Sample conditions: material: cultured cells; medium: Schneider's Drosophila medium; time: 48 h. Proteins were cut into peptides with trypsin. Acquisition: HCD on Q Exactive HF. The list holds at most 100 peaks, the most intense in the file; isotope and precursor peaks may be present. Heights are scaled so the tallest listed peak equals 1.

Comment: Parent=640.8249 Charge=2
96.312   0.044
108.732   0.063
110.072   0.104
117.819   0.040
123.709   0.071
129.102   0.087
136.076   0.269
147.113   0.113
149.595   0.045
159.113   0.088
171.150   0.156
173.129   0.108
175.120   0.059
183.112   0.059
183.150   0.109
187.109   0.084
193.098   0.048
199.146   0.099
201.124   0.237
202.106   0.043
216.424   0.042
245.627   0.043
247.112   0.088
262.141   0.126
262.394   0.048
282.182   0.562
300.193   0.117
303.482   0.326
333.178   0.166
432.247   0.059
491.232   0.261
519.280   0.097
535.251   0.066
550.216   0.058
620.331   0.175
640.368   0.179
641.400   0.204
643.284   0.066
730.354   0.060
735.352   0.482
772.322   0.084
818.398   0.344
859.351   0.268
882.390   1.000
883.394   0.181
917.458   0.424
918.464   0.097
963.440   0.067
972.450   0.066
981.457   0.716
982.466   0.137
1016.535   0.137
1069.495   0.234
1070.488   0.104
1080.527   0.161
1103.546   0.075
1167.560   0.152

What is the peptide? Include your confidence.
LSVVM[+15.9949]DTSVADK
Probability correct: 0.99
Close rivals: n/a

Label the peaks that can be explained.
129.102 y1-18 | 147.113 y1 | 159.113 SV-28 internal | 171.150 VV-28 internal | 173.129 a2 | 183.112 b2-18 | 187.109 SV internal | 199.146 VV internal | 201.124 b2 | 247.112 VM[+15.9949] internal | 262.141 y2 | 282.182 b3-18 | 300.193 b3 | 333.178 y3 | 432.247 y4 | 491.232 y9^2 | 519.280 y5 | 620.331 y6 | 735.352 y7 | 882.390 y8 | 883.394 y8 iso1 | 917.458 y9-64 | 918.464 y9-64 iso1 | 963.440 y9-18 | 981.457 y9 | 982.466 y9 iso1 | 1016.535 y10-64 | 1080.527 y10 | 1167.560 y11

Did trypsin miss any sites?
No site was missed.

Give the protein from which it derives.
V-type proton ATPase subunit S1 (VhaAC45, Q7JR49), residues 231 to 242.

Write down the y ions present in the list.
y1, y2, y3, y4, y5, y6, y7, y8, y9, y10 and y11.